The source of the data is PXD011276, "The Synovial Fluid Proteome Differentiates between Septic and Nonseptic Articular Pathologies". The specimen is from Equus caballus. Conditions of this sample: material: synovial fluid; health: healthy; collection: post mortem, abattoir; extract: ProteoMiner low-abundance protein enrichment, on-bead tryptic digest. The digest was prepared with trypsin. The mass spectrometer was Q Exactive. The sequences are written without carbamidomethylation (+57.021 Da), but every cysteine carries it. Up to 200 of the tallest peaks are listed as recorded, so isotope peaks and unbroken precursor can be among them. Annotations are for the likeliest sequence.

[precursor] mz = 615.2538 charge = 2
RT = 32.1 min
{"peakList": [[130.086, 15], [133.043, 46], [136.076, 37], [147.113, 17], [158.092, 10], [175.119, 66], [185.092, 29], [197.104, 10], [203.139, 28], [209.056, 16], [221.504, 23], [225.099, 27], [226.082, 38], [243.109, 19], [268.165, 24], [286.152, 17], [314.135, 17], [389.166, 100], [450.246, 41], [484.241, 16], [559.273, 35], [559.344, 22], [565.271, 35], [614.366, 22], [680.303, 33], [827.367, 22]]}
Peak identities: 133.043 (imm. C(cam)); 158.092 (y1-NH3); 175.119 (y1); 225.099 (b2-H2O); 226.082 (b2-NH3); 243.109 (b2); 286.152 (y2-NH3); 450.246 (y3); 565.271 (y4); 680.303 (y5); 827.367 (y6)
Potential peptides:
1. QNCFDDFQR (prob. 99%)
Modified residues: only the fixed ones
Chemical formula: C51H72N16O18S
Calculated monoisotopic mass: 1228.4931 Da
Share of listed intensity explained: 46%
Cleavages seen: 6 of 8
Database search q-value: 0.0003
Source protein: Prolyl endopeptidase (PREP, A0A9L0R1L6)
Protein positions: 529-537
Observed mass: 1228.493 Da
Order not fixed by the main ion series: Q1-N2, F7-Q8